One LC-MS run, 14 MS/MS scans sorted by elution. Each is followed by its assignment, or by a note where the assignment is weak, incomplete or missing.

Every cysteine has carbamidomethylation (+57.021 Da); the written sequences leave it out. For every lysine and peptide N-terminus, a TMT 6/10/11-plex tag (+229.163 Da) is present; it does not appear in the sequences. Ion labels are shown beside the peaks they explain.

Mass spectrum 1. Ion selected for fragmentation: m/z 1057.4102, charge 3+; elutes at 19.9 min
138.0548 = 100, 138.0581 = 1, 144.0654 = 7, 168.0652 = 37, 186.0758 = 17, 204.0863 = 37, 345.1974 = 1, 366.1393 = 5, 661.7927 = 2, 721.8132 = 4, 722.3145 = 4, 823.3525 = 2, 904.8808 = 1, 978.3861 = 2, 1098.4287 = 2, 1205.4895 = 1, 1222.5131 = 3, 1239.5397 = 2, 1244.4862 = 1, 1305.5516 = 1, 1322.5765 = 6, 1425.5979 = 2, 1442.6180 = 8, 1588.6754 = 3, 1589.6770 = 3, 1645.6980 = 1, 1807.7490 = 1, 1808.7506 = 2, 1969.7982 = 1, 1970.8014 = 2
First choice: no confident match
Measured neutral mass: 3169.209 Da

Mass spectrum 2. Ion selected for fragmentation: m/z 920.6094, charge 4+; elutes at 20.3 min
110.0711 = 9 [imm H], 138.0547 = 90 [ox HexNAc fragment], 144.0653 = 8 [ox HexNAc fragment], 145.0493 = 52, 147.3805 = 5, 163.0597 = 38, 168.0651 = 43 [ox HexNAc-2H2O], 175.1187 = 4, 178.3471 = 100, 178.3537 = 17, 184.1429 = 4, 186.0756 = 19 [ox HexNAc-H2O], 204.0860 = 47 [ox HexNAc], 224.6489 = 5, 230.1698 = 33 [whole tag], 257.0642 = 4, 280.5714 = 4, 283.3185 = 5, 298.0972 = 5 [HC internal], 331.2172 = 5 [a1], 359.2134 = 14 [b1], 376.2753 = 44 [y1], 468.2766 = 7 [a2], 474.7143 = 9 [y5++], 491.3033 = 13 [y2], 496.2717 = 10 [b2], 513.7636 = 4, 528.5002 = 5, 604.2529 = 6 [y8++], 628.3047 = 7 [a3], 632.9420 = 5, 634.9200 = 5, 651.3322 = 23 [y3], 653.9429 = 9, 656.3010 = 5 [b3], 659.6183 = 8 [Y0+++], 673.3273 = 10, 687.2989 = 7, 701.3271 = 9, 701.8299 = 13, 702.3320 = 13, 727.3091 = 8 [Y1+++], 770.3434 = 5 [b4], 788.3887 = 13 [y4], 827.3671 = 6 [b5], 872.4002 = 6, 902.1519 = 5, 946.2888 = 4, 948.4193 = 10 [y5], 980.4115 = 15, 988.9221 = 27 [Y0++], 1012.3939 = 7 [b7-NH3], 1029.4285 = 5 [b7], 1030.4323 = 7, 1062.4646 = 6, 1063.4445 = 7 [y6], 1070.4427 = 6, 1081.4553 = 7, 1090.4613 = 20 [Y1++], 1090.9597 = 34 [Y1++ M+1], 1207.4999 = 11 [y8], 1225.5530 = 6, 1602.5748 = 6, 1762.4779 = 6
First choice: EHCN[Glycan:HexNAc2Hex8]GSDCHCDK
Estimated confidence: highly likely
From protein: Laminin subunit beta-1 (Lamb1, P02469)
Position in protein: 1038-1049
Measured neutral mass: 3678.408 Da

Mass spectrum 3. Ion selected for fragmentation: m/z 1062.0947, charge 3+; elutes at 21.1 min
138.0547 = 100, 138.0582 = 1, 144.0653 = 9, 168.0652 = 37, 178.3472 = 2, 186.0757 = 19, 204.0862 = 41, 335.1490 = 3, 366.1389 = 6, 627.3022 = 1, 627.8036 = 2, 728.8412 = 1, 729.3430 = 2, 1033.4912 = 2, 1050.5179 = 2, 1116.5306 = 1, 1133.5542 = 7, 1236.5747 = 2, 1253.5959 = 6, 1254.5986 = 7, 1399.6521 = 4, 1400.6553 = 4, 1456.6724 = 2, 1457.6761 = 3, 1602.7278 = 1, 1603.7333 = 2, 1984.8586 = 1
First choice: none found
Measured neutral mass: 3183.262 Da

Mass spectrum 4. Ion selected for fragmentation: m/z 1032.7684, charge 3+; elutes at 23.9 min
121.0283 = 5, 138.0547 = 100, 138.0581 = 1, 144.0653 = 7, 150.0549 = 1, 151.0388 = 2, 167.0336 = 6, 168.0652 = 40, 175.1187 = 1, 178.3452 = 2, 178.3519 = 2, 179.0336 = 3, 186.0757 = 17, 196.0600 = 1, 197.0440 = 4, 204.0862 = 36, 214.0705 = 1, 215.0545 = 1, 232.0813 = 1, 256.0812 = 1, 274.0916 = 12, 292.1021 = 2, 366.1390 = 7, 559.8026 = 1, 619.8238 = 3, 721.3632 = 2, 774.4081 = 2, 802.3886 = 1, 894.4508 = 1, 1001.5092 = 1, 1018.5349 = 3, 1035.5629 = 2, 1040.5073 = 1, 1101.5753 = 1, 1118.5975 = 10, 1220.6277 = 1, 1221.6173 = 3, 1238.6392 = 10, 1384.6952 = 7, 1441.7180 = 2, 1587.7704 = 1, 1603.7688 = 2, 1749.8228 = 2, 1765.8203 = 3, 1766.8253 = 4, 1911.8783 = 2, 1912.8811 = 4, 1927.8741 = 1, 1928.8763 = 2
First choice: unknown
Measured neutral mass: 3095.283 Da

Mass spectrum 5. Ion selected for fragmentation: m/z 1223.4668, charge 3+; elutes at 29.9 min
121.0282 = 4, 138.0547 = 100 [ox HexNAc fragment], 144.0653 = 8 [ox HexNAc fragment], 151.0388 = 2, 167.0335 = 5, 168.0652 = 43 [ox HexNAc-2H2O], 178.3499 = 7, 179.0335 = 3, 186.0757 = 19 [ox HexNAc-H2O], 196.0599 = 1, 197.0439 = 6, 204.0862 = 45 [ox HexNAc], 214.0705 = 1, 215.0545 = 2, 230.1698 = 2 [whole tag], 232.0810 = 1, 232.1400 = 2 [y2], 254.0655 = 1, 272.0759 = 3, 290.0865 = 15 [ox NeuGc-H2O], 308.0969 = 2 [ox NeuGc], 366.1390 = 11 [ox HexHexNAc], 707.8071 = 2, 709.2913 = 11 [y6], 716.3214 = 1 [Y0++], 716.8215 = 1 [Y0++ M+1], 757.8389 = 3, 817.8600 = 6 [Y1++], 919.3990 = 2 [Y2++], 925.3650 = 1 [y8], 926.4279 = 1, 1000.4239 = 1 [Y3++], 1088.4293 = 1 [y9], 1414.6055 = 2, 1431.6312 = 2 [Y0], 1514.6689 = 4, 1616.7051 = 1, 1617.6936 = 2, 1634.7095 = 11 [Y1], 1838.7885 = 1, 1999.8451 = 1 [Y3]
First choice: N[Glycan:HexNAc4Hex5NeuGc2]YTDCTSEGR
Estimated confidence: highly likely
Measured neutral mass: 3667.379 Da

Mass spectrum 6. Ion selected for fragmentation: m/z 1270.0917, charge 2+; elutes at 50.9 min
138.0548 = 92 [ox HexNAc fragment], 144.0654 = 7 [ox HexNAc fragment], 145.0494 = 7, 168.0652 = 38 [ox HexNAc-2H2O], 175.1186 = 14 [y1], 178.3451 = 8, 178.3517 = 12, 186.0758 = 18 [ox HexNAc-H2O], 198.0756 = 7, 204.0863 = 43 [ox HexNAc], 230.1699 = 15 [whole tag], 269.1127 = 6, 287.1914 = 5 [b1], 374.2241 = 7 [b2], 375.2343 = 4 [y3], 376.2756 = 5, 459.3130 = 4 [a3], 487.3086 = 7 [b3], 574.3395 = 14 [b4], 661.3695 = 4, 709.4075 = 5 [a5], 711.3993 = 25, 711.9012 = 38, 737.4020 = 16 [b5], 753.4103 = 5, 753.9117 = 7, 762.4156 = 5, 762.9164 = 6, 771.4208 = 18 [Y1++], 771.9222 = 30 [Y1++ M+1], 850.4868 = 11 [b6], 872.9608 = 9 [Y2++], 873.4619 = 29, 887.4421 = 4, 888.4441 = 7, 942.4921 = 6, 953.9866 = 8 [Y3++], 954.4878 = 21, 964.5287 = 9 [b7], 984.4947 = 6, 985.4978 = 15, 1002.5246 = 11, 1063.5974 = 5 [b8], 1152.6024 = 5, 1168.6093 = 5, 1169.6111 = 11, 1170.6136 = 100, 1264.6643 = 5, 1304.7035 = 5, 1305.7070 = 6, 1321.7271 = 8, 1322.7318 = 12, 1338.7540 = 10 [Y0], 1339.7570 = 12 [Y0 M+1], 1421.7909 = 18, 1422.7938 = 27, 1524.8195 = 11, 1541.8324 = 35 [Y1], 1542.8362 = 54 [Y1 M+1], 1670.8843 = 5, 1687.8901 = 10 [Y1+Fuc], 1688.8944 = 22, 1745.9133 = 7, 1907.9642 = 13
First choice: GSLSYLN[Glycan:HexNAc2Hex4Fuc1]VTR
Estimated confidence: highly likely
From protein: Cathepsin D (CTSD, P07339)
Position in protein: 257-266
Measured neutral mass: 2538.169 Da

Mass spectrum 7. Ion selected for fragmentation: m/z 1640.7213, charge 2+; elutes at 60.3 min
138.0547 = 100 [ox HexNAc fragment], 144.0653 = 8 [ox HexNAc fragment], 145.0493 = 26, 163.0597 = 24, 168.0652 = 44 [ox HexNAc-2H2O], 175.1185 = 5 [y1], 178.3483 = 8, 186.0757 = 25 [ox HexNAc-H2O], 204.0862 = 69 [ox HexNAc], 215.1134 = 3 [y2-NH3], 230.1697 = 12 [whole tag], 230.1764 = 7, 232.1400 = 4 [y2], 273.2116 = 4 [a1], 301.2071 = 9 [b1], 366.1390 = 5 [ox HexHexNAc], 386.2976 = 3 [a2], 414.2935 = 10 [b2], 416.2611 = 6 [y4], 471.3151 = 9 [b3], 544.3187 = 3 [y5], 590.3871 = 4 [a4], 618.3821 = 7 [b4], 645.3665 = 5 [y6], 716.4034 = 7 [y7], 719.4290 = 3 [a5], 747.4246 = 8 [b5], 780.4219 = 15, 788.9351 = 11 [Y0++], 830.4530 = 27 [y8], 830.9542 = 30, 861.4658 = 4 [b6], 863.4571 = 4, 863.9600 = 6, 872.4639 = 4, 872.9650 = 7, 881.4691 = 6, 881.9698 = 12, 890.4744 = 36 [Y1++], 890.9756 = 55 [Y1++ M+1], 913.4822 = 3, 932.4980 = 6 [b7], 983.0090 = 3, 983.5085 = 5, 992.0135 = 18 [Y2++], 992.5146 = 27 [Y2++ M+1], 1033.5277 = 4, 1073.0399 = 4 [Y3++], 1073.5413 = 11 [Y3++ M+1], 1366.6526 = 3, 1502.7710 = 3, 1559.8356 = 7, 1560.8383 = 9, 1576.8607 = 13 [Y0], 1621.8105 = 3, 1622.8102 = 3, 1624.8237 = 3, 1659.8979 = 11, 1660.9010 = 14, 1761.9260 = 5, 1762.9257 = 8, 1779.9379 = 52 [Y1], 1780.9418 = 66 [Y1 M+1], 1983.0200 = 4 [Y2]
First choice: ALGFEN[Glycan:HexNAc2Hex8]ATQALGR via the M+1 peak
Estimated confidence: highly likely
From protein: Galectin-3-binding protein (LGALS3BP, Q08380)
Position in protein: 64-76
Measured neutral mass: 3279.428 Da (M+1 peak)

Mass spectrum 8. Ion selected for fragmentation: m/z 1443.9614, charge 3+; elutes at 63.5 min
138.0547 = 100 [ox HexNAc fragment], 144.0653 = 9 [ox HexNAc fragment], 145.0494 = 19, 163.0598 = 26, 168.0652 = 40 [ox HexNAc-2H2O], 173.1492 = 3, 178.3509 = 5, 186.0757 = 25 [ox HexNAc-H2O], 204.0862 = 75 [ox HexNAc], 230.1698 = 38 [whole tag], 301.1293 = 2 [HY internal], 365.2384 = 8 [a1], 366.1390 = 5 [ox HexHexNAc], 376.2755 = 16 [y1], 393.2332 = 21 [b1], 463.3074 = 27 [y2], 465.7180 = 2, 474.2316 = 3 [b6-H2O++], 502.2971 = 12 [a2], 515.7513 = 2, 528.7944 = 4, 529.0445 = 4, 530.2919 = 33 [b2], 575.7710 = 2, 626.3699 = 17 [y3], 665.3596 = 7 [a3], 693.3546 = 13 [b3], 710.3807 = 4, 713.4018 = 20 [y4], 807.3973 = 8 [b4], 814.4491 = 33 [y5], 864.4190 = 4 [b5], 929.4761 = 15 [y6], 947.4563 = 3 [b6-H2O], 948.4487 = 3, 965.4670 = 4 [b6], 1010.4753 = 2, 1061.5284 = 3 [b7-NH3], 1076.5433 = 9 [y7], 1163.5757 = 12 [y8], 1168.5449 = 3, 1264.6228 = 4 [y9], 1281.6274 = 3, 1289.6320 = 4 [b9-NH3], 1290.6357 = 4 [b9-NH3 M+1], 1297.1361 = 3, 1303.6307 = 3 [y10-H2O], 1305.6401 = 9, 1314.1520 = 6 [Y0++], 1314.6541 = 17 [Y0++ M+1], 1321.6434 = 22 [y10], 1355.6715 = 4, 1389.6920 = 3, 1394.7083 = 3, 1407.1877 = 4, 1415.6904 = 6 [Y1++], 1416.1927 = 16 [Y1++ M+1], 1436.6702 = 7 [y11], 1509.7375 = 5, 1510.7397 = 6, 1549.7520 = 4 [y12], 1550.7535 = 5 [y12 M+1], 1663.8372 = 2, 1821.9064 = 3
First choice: YHYN[Glycan:HexNAc2Hex8]GTLLDGTSFDTSYSK
Estimated confidence: highly likely
From protein: Peptidyl-prolyl cis-trans isomerase FKBP10 (FKBP10, Q96AY3)
Position in protein: 179-197
Measured neutral mass: 4328.862 Da

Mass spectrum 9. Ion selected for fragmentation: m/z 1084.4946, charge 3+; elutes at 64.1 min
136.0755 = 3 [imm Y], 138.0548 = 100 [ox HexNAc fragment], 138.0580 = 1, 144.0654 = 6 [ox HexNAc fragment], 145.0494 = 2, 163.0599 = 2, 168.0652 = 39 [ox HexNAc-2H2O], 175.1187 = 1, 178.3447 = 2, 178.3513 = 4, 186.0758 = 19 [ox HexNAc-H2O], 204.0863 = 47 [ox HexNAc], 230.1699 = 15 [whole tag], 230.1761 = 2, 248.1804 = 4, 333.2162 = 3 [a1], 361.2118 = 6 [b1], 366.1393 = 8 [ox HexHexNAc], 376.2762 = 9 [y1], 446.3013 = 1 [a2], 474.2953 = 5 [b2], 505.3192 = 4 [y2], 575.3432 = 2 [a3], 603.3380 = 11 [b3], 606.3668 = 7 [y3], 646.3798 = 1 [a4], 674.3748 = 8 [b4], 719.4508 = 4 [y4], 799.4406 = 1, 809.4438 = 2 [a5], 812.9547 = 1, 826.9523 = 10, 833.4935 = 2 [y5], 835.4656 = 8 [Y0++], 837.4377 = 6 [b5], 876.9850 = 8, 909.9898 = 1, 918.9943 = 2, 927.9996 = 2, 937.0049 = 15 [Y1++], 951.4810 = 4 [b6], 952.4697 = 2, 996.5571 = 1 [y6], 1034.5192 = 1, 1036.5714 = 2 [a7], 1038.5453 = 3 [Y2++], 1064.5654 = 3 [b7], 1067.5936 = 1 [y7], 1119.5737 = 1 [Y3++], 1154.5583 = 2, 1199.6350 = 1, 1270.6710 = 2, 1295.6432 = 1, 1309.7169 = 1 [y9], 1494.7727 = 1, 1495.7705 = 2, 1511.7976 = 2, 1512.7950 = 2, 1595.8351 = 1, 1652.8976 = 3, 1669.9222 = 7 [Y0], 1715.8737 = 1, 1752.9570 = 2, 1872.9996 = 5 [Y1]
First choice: MLEAYN[Glycan:HexNAc3Hex6]LTEK
Estimated confidence: highly likely
Measured neutral mass: 3250.462 Da

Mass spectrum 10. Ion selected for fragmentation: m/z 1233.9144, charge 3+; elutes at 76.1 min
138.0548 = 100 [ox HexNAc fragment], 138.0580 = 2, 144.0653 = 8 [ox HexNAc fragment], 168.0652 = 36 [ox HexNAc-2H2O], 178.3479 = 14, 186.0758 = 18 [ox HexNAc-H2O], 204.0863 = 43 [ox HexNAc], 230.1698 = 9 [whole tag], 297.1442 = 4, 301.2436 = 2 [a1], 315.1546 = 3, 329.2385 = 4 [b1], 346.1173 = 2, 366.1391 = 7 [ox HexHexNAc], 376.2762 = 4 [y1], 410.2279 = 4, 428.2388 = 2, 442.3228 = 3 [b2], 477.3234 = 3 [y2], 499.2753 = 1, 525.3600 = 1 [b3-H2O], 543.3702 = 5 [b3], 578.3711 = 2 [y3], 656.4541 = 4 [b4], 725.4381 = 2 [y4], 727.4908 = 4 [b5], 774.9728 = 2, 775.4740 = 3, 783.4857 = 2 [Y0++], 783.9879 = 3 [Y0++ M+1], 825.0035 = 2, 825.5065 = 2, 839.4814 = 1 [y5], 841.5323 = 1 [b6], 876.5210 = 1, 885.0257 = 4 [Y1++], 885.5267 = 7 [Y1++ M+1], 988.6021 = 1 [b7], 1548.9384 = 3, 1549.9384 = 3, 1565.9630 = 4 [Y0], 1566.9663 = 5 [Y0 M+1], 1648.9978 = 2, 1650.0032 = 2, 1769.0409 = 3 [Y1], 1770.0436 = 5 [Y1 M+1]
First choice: VLTLANFTTK, glycosylated (about 2134 Da of glycan, composition uncertain)
Estimated confidence: highly likely
Measured neutral mass: 3698.721 Da

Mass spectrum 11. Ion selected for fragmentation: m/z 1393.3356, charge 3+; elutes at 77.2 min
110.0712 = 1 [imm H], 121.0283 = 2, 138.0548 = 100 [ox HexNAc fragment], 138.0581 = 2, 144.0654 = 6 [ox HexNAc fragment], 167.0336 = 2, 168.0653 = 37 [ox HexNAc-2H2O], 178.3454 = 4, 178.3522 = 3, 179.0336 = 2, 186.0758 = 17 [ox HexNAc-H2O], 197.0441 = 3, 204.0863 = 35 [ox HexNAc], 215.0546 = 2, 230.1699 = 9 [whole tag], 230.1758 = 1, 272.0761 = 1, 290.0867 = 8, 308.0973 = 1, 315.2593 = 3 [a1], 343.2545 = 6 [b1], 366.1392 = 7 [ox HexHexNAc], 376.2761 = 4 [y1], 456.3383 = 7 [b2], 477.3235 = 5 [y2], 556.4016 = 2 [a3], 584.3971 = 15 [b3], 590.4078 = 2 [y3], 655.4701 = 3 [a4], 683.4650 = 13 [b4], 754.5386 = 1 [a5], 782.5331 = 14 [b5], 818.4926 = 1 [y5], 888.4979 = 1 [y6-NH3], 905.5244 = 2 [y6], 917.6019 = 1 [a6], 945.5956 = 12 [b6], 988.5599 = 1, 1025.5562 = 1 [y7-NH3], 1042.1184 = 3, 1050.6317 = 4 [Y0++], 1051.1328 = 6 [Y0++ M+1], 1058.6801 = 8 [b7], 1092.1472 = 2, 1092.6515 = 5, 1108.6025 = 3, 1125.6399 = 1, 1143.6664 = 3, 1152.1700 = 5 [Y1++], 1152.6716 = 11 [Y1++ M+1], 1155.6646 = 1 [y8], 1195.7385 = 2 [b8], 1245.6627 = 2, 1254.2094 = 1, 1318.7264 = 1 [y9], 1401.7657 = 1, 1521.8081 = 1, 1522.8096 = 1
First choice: LLQVVYLHSNNITK plus an N-glycan near 2077 Da; its composition is open, taking the precursor as the M+1 isotope peak
Estimated confidence: highly likely
Measured neutral mass: 4176.985 Da

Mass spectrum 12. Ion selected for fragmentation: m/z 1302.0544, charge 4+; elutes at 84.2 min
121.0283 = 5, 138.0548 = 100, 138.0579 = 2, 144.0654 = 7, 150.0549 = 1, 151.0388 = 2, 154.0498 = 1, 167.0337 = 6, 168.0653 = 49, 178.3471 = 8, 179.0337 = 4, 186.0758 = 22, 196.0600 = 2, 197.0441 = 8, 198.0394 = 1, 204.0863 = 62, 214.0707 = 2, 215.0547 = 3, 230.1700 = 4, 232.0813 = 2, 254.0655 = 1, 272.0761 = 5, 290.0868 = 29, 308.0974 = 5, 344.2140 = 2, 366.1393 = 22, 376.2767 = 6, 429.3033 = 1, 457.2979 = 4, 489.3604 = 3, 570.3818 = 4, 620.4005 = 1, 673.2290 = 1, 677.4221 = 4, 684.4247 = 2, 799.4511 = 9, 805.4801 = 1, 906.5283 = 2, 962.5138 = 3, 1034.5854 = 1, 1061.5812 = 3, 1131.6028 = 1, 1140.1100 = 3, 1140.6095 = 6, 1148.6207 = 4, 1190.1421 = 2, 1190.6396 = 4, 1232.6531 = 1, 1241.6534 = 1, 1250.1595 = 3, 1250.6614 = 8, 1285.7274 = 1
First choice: no confident match
Measured neutral mass: 5204.188 Da

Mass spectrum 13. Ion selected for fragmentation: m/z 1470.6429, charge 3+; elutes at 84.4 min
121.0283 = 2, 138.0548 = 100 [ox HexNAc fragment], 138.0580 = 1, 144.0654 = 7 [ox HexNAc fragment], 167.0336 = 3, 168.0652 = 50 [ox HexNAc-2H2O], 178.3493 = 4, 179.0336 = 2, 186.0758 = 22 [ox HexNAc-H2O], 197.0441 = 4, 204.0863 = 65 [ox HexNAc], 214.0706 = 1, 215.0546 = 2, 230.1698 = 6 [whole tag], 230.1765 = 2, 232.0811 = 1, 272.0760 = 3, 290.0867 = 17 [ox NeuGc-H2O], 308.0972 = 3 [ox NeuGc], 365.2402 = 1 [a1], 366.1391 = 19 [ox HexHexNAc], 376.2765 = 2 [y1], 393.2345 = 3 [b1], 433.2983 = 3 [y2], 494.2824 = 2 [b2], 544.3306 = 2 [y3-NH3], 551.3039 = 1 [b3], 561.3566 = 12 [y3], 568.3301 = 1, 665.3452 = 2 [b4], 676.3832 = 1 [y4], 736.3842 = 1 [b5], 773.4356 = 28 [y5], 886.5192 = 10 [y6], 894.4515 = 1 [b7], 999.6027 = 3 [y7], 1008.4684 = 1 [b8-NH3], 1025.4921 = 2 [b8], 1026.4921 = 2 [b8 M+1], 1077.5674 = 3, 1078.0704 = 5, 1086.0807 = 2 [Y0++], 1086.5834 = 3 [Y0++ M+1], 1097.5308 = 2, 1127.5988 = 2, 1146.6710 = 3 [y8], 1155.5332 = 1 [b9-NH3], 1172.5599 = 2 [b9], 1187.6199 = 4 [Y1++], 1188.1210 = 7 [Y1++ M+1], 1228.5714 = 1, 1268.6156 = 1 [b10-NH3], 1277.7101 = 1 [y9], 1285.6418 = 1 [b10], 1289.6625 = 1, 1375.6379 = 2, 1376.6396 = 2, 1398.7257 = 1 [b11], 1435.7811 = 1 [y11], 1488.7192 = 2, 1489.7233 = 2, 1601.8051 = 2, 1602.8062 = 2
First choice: YTGN[Glycan:HexNAc4Hex5NeuGc2]ASAMFILPDQGK via the M+2 peak
Estimated confidence: highly likely
Measured neutral mass: 4408.907 Da (M+2 peak)

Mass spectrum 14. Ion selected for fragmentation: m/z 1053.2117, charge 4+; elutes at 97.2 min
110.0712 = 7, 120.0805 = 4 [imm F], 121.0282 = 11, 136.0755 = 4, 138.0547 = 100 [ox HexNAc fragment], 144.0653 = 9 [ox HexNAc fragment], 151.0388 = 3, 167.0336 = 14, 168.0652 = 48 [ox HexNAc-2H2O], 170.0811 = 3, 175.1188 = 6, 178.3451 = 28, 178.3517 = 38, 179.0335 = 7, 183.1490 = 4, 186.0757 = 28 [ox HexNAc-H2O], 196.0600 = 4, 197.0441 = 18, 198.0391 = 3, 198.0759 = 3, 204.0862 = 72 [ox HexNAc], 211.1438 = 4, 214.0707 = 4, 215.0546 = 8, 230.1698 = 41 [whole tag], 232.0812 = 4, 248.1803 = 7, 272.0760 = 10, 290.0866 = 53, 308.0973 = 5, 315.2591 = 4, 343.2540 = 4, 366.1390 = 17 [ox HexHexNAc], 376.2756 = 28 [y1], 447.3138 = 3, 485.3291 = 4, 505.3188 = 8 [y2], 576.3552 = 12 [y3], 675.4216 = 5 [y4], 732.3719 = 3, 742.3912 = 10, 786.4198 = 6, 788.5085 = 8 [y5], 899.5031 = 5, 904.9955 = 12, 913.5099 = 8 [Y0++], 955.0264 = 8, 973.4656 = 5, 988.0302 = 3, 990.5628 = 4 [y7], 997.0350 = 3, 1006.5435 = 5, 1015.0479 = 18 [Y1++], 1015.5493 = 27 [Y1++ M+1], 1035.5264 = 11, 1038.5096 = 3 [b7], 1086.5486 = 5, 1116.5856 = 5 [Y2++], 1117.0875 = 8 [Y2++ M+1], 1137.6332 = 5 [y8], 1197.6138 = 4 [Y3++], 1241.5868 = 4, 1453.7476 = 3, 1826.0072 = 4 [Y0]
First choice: NMTLFSDLVAEK with an N-glycan of about 2384 Da, composition not settled
Estimated confidence: highly likely
Measured neutral mass: 4208.818 Da

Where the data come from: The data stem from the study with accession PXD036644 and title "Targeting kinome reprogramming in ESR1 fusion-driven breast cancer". Species in the dataset: Homo sapiens and Mus musculus. Conditions of this sample: material: patient-derived xenograft tumor; clinical group: ER-positive breast cancer; fraction: 04. Proteins were subjected to digestion with trypsin. Acquisition: HCD on LTQ Orbitrap.